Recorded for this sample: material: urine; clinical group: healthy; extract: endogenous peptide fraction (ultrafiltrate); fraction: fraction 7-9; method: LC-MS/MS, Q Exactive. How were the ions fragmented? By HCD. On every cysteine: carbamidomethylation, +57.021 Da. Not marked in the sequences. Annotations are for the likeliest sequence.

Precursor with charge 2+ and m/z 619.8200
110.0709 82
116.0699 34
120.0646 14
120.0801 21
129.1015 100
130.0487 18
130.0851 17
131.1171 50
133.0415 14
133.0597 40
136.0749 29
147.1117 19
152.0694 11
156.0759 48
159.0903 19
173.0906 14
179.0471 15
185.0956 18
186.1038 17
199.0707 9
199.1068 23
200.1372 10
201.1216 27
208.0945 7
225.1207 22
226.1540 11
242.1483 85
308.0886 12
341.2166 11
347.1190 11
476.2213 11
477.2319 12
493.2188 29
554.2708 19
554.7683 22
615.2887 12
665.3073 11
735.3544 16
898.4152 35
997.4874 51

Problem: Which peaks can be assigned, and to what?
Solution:
| m/z | ion |
|---|---|
| 147.11 | y1 |
| 493.22 | y3 |
| 735.35 | y5 |
| 898.42 | y6 |
| 997.49 | y7 |
| 242.15 | b2 |
| 341.22 | b3 |
| 129.10 | y1-H2O |
| 130.09 | y1-NH3 |
| 225.12 | b2-NH3 |
| 133.04 | Imm-C(cam) |
| 136.07 | Imm-Y |
| 159.09 | Imm-W |

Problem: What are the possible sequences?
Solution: LQVYNKCWK
Chance of being right: 0.99
Lower-ranked matches: nothing close

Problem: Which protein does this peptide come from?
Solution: CD59 glycoprotein (CD59, P13987), residues 58 to 66.

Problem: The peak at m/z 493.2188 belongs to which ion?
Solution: The peak at m/z 493.2188 is the ion y3, which here means the last 3 residues (CWK), charge 1+.

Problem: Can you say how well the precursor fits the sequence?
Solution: The computed m/z is 619.8212; the error is therefore -1.9 ppm.

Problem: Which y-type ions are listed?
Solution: y1, y3, y5, y6 and y7.